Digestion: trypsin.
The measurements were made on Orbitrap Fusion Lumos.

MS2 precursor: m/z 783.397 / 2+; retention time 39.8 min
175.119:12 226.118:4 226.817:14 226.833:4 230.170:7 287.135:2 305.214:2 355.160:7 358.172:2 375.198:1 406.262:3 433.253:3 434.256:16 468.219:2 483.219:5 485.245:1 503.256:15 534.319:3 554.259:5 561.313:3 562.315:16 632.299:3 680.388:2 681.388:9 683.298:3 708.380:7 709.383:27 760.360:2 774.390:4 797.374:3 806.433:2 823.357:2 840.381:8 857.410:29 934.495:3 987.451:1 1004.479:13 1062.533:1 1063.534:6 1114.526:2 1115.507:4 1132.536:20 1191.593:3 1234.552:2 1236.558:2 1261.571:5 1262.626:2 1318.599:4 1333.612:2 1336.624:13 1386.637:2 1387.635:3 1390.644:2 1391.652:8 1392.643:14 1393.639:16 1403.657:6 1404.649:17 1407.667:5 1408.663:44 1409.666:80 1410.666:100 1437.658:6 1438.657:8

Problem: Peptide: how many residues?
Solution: Peptide length = 10 residues.

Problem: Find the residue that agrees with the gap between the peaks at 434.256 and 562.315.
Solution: The gap is 128.059, which matches glutamine (Q), residue mass 128.059.

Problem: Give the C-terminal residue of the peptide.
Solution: Arginine, i.e. R.

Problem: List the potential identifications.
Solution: [TMTpro]-EQFPQEQAER [near certain]

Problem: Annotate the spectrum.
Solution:
mz,ion
175.119,y1
287.135,y2-NH3
305.214,tag ion
355.160,internal PQE
358.172,y3-NH3
375.198,y3
406.262,a1
434.256,b1
483.219,internal PQEQ
485.245,y4-H2O
503.256,y4
534.319,a2
554.259,internal PQEQA
562.315,b2
632.299,y5
681.388,a3
683.298,internal PQEQAE
709.383,b3
760.360,y6
774.390,parent-H2O++
806.433,b4
840.381,y7-NH3
857.410,y7
934.495,b5
987.451,y8-NH3
1004.479,y8
1063.534,b6
1114.526,y9-H2O
1115.507,y9-NH3
1132.536,y9
1191.593,b7
1262.626,b8

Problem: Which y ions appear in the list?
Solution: y1, y3, y4, y5, y6, y7, y8 and y9.

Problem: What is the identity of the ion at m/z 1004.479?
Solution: The peak at m/z 1004.479 is the ion y8, which here means the last 8 residues (FPQEQAER), charge 1+.

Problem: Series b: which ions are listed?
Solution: b1, b2, b3, b4, b5, b6, b7 and b8.